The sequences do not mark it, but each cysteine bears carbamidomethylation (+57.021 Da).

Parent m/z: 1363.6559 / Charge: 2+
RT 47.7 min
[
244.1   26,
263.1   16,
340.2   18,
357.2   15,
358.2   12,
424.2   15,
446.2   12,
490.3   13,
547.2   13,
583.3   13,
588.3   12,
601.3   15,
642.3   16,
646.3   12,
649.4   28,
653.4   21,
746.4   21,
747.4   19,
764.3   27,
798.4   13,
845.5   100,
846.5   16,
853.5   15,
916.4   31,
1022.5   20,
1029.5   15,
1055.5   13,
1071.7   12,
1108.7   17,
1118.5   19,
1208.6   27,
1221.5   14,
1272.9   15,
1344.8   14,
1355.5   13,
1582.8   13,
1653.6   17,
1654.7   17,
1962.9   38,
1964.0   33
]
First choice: GWQTQYPVIACTLEYAPVCGIDGK (90%)
PTMs: only the fixed ones
Mass error: +3.4 ppm
Matched intensity: 57%
Protein's organism: Nitrosopumilus maritimus
Residues the ladder does not order: G1-W2, Q3-Q5, P7-I9, C11-L13, E14-Y15, P17-V18, C19-K24
Ions assigned:
ion	m/z
b2	244.1
b5-H2O	583.3
b5	601.3
y6	649.4
b6-H2O	746.4
b6	764.3
y8	845.5
y8 13C	846.5
y9	916.4
b9-H2O	1055.5
y20-H2O++	1118.5
y11	1208.6
y14	1582.8
y15	1653.6
y15 13C	1654.7
y18	1962.9
y18 13C	1964.0

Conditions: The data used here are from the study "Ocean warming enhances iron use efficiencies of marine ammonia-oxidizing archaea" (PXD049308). Biological source: Nitrosopumilus maritimus SCM1. Recorded for this sample: strain: SCM1; material: whole cells; medium: trace metal clean medium with 1 mM ammonia. Peptides were generated by digestion with trypsin. Run on Orbitrap Fusion. Fragment m/z values are accurate only to about 0.5.